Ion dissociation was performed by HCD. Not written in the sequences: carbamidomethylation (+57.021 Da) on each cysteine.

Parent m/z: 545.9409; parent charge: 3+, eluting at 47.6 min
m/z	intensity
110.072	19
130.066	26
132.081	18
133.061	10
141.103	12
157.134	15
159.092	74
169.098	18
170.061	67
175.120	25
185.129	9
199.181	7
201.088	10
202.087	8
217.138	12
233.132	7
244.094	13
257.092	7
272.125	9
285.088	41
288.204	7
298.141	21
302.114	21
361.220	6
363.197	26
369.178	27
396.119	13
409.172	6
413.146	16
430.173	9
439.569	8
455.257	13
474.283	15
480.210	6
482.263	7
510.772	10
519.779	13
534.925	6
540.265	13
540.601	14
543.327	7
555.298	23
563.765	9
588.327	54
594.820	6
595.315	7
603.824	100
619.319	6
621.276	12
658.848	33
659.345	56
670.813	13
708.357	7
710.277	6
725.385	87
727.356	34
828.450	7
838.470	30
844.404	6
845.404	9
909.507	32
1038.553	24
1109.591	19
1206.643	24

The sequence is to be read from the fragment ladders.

Taking the precursor at m/z 545.9409 with its charge of 3+, we get a neutral mass of 1634.801 Da.

Series: y; read from: C-terminus; start: water plus a proton (19.018):
y1 175.120: +156.102 = R
y2 288.204: +113.084 = L/I
y3 474.283: +186.079 = W
y4 588.327: +114.044 = N
y5 725.385: +137.058 = H
y6 838.470: +113.085 = L/I
y7 909.507: +71.037 = A
y8 1038.553: +129.046 = E
y9 1109.591: +71.038 = A
y10 1206.643: +97.052 = P
The gap from the last y ion to the whole peptide (MH+) is 429.17, which corresponds to a gap, not read here

Reading the b ions from the N-terminus, with a proton (1.007) as the start:
b2 302.114: +301.107 = a gap (could be D + W, in either order)
b3 430.173: +128.059 = Q

Reading, N- to C-terminus: [301.107]QPAEALHNWLR (unresolved stretches are given as masses). Any L could be I.

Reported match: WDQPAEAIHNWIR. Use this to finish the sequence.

- WD: calculated 301.106, observed 301.107
The peptide's calculated mass is 1634.795 Da.

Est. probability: 99%
Assigned peaks: 175.120 y1 +R | 288.204 y2 +I | 474.283 y3 +W | 588.327 y4 +N | 725.385 y5 +H | 363.197 y5^2+ | 838.470 y6 +I | 909.507 y7 +A | 455.257 y7^2+ | 1038.553 y8 +E | 519.779 y8^2+ | 1109.591 y9 +A | 555.298 y9^2+ | 1206.643 y10 +P | 603.824 y10^2+ | 302.114 b2 +WD | 430.173 b3 +Q | 708.357 y5-NH3 | 510.772 y8-H2O^2+ | 594.820 y10-H2O^2+ | 595.315 y10-NH3^2+ | 658.848 y11-H2O^2+ | 659.345 y11-NH3^2+ | 413.146 b3-NH3 | 710.277 b6-NH3 | 540.265 parent-NH3^3+ | 141.103 internal PA-CO | 157.134 internal AI-CO | 169.098 internal PA | 185.129 internal AI | 201.088 internal AE | 244.094 internal DQ | 272.125 internal AEA | 298.141 internal PAE | 369.178 internal PAEA | 482.263 internal PAEAI | 619.319 internal PAEAIH | 110.072 H immonium | 159.092 W immonium | 540.601 parent-NH3^3+ isotope